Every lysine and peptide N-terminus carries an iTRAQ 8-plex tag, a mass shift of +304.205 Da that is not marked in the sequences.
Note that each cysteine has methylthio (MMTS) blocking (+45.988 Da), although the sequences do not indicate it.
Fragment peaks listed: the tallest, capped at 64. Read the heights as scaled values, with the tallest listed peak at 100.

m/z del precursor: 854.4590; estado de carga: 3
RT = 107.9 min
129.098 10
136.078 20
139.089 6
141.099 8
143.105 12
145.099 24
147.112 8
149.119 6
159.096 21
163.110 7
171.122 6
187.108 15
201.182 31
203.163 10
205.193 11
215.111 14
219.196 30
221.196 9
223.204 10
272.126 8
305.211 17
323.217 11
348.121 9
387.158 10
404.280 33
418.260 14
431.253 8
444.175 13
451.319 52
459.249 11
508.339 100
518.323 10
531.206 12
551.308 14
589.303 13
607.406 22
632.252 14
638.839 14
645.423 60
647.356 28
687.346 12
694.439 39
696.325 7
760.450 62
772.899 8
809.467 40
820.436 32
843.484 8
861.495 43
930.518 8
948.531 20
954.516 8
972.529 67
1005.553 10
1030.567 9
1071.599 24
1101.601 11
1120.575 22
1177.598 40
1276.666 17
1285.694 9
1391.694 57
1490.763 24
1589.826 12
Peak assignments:
| m/z | ion |
|---|---|
| 451.319 | y1+ +K |
| 508.339 | y2+ +G |
| 607.406 | y3+ +V |
| 694.439 | y4+ +S |
| 809.467 | y5+ +D |
| 972.529 | y6+ +Y |
| 1071.599 | y7+ +V |
| 1285.694 | y9+ +DV |
| 404.280 | b1+ +V |
| 518.323 | b2+ +N |
| 760.450 | b4+ +EI |
| 861.495 | b5+ +T |
| 948.531 | b6+ +S |
| 1005.553 | b7+ +G |
| 1120.575 | b8+ +N(+0.98) |
| 1177.598 | b9+ +G |
| 1276.666 | b10+ +V |
| 1391.694 | b11+ +D |
| 1490.763 | b12+ +V |
| 1589.826 | b13+ +V |
| 954.516 | y6-H2O+ |
| 843.484 | b5-H2O+ |
| 930.518 | b6-H2O+ |
| 187.108 | internal-SV |
| 272.126 | internal-N(+0.98)GV |
| 305.211 | whole tag |
Sequences that fit:
  VNEITSGN(+0.98)GVDVVYDSVGK (99%)
Molecular formula: C97[13C]14H181N27[15N]2O39 | Intensity explained: 58% | Backbone bonds with an ion: 17 of 18 | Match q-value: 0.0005 | Observed mass: 2560.355 Da

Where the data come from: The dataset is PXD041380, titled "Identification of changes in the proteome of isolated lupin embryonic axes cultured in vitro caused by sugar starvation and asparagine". Species listed for the study: Lupinus albus and Lupinus mutabilis. Sample details: material: embryonic axes; time: 96 h in vitro culture; medium: Heller medium. Proteins were subjected to digestion with trypsin. Spectrometer: Q Exactive.